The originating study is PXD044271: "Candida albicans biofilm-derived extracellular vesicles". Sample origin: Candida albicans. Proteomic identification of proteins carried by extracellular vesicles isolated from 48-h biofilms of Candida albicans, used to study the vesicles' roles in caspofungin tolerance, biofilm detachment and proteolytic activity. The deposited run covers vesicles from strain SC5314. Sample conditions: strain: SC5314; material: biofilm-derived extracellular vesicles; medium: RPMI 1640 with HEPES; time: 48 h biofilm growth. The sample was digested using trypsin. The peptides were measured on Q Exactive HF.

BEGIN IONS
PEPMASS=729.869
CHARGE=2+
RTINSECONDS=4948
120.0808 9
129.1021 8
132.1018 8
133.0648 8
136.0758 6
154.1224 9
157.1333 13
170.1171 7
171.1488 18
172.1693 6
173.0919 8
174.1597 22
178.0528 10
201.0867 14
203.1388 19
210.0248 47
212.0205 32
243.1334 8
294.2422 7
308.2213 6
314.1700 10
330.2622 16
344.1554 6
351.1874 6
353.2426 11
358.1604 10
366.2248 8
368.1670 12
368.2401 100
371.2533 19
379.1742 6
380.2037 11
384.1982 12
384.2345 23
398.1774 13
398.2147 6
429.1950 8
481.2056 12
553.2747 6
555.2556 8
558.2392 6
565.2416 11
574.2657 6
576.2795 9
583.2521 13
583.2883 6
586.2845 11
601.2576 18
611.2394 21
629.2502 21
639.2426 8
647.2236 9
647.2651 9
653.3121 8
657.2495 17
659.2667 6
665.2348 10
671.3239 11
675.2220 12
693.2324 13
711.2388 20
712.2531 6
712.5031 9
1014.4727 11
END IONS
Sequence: AELDEISQQLEAI - probable
Elemental formula: C62H103N15O25 | Monoisotopic mass: 1457.7250 Da | Cleavages seen: 8 of 12 | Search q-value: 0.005 | Source protein: Tropomyosin (TPM2, A0A1D8PTR7) | Location: 149-161 | Observed mass: 1457.723 Da | Residues the ladder does not order: A1-E2, S7-Q9, L10-E11
Labelled peaks:
203.14: y2
201.09: b2
1014.47: b9
671.32: b6
314.17: b3
653.31: b6-H2O
173.09: a2
132.10: y1
429.20: b4
558.24: b5